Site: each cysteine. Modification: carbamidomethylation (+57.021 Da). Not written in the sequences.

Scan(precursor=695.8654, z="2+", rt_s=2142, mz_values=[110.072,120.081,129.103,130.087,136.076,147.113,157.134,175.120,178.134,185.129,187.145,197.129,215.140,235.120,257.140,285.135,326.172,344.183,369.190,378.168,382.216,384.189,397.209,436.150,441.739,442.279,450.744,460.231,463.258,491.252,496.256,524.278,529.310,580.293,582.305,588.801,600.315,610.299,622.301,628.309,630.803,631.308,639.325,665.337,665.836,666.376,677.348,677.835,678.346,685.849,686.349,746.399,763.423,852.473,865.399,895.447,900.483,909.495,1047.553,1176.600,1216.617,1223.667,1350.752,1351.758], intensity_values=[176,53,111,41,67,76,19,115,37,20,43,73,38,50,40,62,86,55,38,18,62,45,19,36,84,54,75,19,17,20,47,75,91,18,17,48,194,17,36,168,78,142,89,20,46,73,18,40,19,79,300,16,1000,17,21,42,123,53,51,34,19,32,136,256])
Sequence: LTEFHPHSGPLR
Match confidence: 0.99
Calculated mass: 1389.7153 Da | Matched intensity: 62% | From protein: Macrophage-stimulating protein receptor (MST1R, Q04912) | Protein positions: 571-582 | Organism: Homo sapiens | Precursor neutral mass: 1389.716 Da
Explained peaks: 763.423 y7, 600.315 a5, 110.072 imm. H, 628.309 b5, 900.483 y8, 175.120 y1, 529.310 y5, 639.325 y11^2+, 326.172 b3-18, 441.739 y8-18^2+, 450.744 y8^2+, 524.278 y9^2+, 666.376 y6, 197.129 b2-18, 285.135 FH internal, 382.216 y7^2+, 344.183 b3, 442.279 y4, 120.081 imm. F, 1047.553 y9, 235.120 HP internal, 588.801 y10^2+, 187.145 a2, 257.140 FH-28 internal, 215.140 b2, 1176.600 y10, 491.252 b4, 1216.617 b11, 580.293 y10-17^2+, 378.168 TEF internal, 610.299 b5-18, 463.258 a4, 746.399 y7-17

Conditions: The material is from Homo sapiens. The sample: material: bladder tissue; method: LC-MS/MS, Q Exactive HF. The digestion used trypsin. Tandem mass spectra were obtained by HCD.